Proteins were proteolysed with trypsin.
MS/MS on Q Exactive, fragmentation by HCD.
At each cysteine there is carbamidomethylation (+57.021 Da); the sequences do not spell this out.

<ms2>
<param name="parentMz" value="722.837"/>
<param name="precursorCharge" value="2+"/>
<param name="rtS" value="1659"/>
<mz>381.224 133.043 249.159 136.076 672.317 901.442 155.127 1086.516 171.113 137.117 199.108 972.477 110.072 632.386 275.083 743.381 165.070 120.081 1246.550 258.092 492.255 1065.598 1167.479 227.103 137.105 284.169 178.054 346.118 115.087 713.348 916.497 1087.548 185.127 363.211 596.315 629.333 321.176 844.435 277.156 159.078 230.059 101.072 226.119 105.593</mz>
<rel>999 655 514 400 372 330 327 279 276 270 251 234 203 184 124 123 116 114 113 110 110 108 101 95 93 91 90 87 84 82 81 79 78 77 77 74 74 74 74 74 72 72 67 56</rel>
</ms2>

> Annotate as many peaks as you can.
immonium Q at 101.072; immonium F at 120.081; immonium C(cam) at 133.043; y1-H2O at 137.117; y1 at 155.127; internal GT at 159.078; a2 at 171.113; b2 at 199.108; internal QP at 226.119; internal PE at 227.103; internal PC at 258.092; internal CN at 275.083; y2 at 284.169; internal CNA at 346.118; y3-H2O at 363.211; y3 at 381.224; y4-NH3 at 492.255; y5 at 596.315; y12^2 at 672.317; y6 at 743.381; y7 at 844.435; y8 at 901.442; y9 at 972.477; y10 at 1086.516; y11 at 1246.550

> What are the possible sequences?
TPCNAGTFSQPEK(+8.01) 0.99

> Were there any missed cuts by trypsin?
Count: 0.

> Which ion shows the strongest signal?
It is y3 at m/z 381.224: the last 3 residues (PEK), charge 1+.

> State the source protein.
Mitotic checkpoint protein BUB3 (BUB3, O43684, Homo sapiens), residues 127 to 139.